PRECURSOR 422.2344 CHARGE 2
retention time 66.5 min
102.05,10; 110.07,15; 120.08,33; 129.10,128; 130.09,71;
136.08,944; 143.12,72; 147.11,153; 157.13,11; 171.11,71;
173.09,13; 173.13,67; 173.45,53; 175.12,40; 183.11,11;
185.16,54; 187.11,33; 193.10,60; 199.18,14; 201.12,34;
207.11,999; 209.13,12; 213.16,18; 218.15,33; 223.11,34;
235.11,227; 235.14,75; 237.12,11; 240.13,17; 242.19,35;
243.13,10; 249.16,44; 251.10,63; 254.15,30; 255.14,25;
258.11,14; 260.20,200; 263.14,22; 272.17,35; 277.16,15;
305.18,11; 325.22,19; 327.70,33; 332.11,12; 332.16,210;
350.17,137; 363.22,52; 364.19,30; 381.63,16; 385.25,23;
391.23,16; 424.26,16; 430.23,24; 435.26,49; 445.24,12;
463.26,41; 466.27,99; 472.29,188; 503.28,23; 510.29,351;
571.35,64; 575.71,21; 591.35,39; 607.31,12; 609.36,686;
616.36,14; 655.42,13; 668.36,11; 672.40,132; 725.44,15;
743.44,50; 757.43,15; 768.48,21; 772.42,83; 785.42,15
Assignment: AYVSYLK
Probability correct: 98%
Modified residues: none; Molecular formula: C41H62N8O11; Calculated monoisotopic mass: 842.4538 Da; Share of listed intensity explained: 73%; Cleavages seen: 5 of 6; Source protein: Cysteine--tRNA ligase (cysS, A0ABV2G3A3); Protein positions: 393-399; Organism: Enterocloster citroniae; Neutral mass: 842.454 Da; Order not fixed by the main ion series: S4-Y5
Peak assignments: 129.10 y1-H2O; 130.09 y1-NH3; 136.08 immonium Y; 147.11 y1; 187.11 int(VS); 207.11 a2; 223.11 int(SY-CO); 235.11 b2; 235.14 int(YV-CO); 242.19 y2-H2O; 249.16 int(YL-CO); 251.10 int(SY); 260.20 y2; 263.14 int(YV); 277.16 int(YL); 305.18 y5++; 332.16 int(YVS-H2O); 350.17 int(YVS); 364.19 int(SYL); 463.26 int(VSYL); 510.29 y4; 591.35 y5-H2O; 609.36 y5; 772.42 y6

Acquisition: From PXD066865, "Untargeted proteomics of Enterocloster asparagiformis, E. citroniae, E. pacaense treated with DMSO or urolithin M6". Study of urolithin metabolism by gut Enterocloster species. Cultures of E. asparagiformis, E. citroniae and E. pacaense were treated with urolithin M6 or DMSO vehicle, and untargeted proteomics was used to find proteins induced by the urolithin, leading to a 10-hydroxy urolithin dehydroxylase operon (uxd). Conditions of this sample: material: cell lysate; treatment: vehicle (DMSO); time: 4 h. enzyme=trypsin. Mass spectrometer used: Orbitrap Fusion.